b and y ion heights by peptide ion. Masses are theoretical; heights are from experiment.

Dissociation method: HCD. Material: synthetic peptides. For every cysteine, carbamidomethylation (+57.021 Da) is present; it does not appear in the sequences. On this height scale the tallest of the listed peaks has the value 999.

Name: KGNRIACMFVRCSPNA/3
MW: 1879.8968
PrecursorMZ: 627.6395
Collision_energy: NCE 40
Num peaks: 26
186.124 370 b2
204.098 417 y2
228.638 160 b4++
300.167 288 b3
301.151 687 y3
320.698 289 b6++
400.713 407 b7++
456.268 538 b4
466.234 559 b8++
539.768 366 b9++
569.352 175 b5
589.302 310 b10++
640.389 374 b6
667.353 999 b11++
704.314 377 y6
747.368 329 b12++
790.884 467 b13++
791.376 610 y13++
803.383 667 y7
839.410 204 b14++
876.908 434 y15++
896.432 290 b15++
931.460 262 b8
950.451 591 y8
1078.528 164 b9
1081.492 229 y9

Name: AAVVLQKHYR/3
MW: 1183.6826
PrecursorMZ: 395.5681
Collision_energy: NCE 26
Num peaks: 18
143.081 244 b2
175.119 57 y1
238.124 23 y3++
242.150 139 b3
302.172 13 y4++
338.182 92 y2
341.218 41 b4
366.201 82 y5++
422.743 689 y6++
454.302 2 b5
472.277 999 y7++
475.241 282 y3
521.811 878 y8++
557.330 365 y9++
603.336 255 y4
731.395 228 y5
844.479 224 y6
943.547 37 y7

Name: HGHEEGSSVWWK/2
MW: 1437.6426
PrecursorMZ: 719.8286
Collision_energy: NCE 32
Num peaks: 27
147.113 474 y1
195.088 999 b2
324.130 84 b6++
332.147 113 b3
333.192 978 y2
367.646 32 b7++
411.162 81 b8++
460.696 70 b9++
461.189 202 b4
519.271 393 y3
553.736 113 b10++
590.232 149 b5
618.340 50 y4
622.788 319 y10++
646.776 46 b11++
651.299 215 y11++
705.372 29 y5
734.285 80 b7
792.404 20 y6
821.317 182 b8
849.425 114 y7
920.386 491 b9
978.468 172 y8
1106.465 489 b10
1244.569 187 y10
1292.544 71 b11
1301.591 120 y11

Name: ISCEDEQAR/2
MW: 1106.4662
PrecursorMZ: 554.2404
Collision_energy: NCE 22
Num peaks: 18
175.119 42 y1
201.123 249 b2
246.156 57 y2
252.132 8 y4++
361.154 42 b3
374.215 57 y3
454.182 999 y7++
490.197 66 b4
497.698 512 y8++
503.257 78 y4
605.224 50 b5
618.284 194 y5
734.266 17 b6
747.327 253 y6
862.325 18 b7
907.357 388 y7
933.362 17 b8
994.389 349 y8

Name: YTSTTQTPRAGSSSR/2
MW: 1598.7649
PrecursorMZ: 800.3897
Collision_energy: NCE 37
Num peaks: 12
175.119 999 y1
262.151 116 y2
265.118 906 b2
409.217 398 y8++
493.237 215 y5
564.274 488 y6
574.294 203 y11++
624.818 170 y12++
668.334 214 y13++
718.858 169 y14++
817.427 195 y8
1036.506 134 b9

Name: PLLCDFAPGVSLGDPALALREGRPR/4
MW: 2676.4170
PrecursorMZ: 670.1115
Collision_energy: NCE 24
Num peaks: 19
175.119 72 y1
211.144 126 b2
324.228 47 b3
412.583 128 y11+++
536.637 270 y15+++
569.660 112 y16+++
599.286 98 b5
618.370 407 y11++
621.018 583 y18+++
644.697 82 y19+++
675.884 162 y12++
704.394 999 y13++
760.936 340 y14++
804.452 633 y15++
817.391 477 b7
882.497 140 y17++
931.024 150 y18++
971.466 180 b9
1070.534 177 b10

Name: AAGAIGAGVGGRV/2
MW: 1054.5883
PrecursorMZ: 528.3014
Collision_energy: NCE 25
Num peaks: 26
118.086 20 y1
143.081 55 b2
200.103 127 b3
271.140 489 b4
274.187 6 y2
331.209 33 y3
336.693 4 y8++
384.224 286 b5
388.230 183 y4
393.235 60 y9++
428.754 12 y10++
441.246 70 b6
457.264 61 y11++
469.762 45 b12++
487.299 64 y5
492.783 27 y12++
512.283 66 b7
544.320 298 y6
569.304 25 b8
615.357 162 y7
668.373 41 b9
672.379 999 y8
725.394 7 b10
785.463 312 y9
856.500 21 y10
913.521 90 y11

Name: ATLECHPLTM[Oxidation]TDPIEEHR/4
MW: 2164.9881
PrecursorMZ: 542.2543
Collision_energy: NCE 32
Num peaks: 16
173.092 233 b2
175.119 164 y1
285.635 24 y4++
312.178 163 y2
342.177 21 y5++
390.704 739 y6++
441.220 133 y3
485.570 21 y12+++
570.263 653 y4
572.259 23 y9++
683.347 266 y5
727.851 91 y12++
780.400 999 y6
895.427 40 y7
940.917 29 y15++
996.474 67 y8

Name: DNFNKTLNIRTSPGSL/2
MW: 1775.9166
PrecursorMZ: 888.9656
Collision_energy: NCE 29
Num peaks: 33
132.102 14 y1
219.134 70 y2
230.077 681 b2
276.155 19 y3
373.208 578 y4
377.146 267 b3
460.240 74 y5
491.188 115 b4
561.288 17 y6
608.825 28 b10++
619.283 59 b5
643.875 177 y12++
700.896 236 y13++
702.865 95 b12++
717.389 337 y7
720.331 163 b6
751.392 21 b13++
774.431 216 y14++
779.902 67 b14++
823.418 158 b15++
830.473 196 y8
831.452 441 y15++
833.415 66 b7
944.516 482 y9
947.458 26 b8
1057.600 536 y10
1060.542 26 b9
1158.648 999 y11
1216.643 34 b10
1286.743 195 y12
1317.691 15 b11
1400.786 80 y13
1404.723 54 b12

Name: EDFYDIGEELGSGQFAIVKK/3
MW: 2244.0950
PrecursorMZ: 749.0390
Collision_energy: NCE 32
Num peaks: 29
147.113 232 y1
245.077 709 b2
275.208 377 y2
374.276 347 y3
392.145 234 b3
487.360 197 y4
489.293 43 y9++
517.803 118 y10++
558.397 162 y5
574.345 153 y11++
638.867 153 y12++
670.235 51 b5
703.388 116 y13++
705.466 174 y6
731.899 831 y14++
783.320 32 b6
788.441 418 y15++
833.524 79 y7
845.954 461 y16++
890.546 309 y8
927.486 264 y17++
977.578 261 y9
1001.020 107 y18++
1034.599 999 y10
1058.533 50 y19++
1098.426 39 b9
1147.683 319 y11
1276.726 168 y12
1462.790 185 y14